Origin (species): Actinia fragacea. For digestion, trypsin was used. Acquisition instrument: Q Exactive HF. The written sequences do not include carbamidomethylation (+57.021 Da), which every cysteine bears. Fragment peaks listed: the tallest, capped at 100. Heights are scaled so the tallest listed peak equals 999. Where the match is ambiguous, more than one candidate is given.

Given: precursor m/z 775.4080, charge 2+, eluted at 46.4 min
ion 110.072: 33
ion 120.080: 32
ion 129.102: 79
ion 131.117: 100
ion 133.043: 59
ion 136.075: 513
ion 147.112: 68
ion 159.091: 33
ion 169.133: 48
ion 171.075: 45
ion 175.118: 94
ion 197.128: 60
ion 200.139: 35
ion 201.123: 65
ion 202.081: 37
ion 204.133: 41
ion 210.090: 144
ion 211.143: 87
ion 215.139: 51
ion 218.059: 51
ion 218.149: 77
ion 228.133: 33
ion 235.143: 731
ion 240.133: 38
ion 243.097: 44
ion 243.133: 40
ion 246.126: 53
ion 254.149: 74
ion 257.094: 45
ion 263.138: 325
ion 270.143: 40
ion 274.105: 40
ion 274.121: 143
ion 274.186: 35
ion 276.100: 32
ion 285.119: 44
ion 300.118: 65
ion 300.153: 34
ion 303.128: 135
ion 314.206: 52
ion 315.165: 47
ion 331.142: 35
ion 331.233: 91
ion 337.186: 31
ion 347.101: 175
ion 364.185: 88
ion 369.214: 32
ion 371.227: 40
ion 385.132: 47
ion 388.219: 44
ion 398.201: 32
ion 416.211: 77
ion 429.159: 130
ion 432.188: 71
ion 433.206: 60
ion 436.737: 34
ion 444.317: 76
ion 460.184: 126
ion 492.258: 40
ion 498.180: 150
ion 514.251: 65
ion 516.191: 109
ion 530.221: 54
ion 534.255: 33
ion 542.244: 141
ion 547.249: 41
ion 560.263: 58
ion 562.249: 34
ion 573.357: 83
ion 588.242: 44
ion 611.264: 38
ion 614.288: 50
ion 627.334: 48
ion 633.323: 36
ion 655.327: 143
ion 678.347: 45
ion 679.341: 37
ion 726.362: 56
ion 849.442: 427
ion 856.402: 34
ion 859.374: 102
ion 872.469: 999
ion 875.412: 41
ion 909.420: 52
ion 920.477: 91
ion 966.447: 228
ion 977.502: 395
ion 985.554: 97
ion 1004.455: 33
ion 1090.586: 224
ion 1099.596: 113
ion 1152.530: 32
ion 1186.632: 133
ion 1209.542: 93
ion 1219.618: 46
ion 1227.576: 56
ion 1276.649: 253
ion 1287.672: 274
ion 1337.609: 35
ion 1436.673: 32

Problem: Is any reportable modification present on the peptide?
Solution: Modifications to report: none.

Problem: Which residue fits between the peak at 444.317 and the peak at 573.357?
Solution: The gap is 129.040, which matches glutamate (E), residue mass 129.043.

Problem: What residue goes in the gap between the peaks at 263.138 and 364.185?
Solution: Peak-to-peak difference 101.047; matches threonine (T), residue mass 101.048.

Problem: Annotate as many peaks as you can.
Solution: y1 +K at 147.112, y2 +A at 218.149, y3 +L at 331.233, y4 +I at 444.317, y5 +E at 573.357, y8 +PSD at 872.469, y8^2 at 436.737, y9 +L at 985.554, y10 +N at 1099.596, y11 +S at 1186.632, y12 +T at 1287.672, b2 +YV at 263.138, b3 +T at 364.185, b6 +SNL at 678.347, y1-H2O at 129.102, y2-H2O at 200.139, y2-NH3 at 201.123, y3-NH3 at 314.206, b4-H2O at 433.206, b5-H2O at 547.249, a2 at 235.143, internal TSN-H2O at 285.119, internal PSD at 300.118, internal TSN at 303.128, internal SNL at 315.165, internal TSNL at 416.211, internal PSDE at 429.159, internal PSDEI at 542.244, internal PSDEIL at 655.327, Y immonium at 136.075

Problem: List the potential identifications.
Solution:
1) YVTSNLPSDEILAK	0.99

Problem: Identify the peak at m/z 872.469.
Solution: The peak at m/z 872.469 comes from y8, that is, the last 8 residues (PSDEILAK), charge 1+.

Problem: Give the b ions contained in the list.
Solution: b2, b3 and b6.

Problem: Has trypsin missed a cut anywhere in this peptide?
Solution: No.

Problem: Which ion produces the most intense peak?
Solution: At m/z 872.469 the ion is y8, which denotes the last 8 residues (PSDEILAK), charge 1+.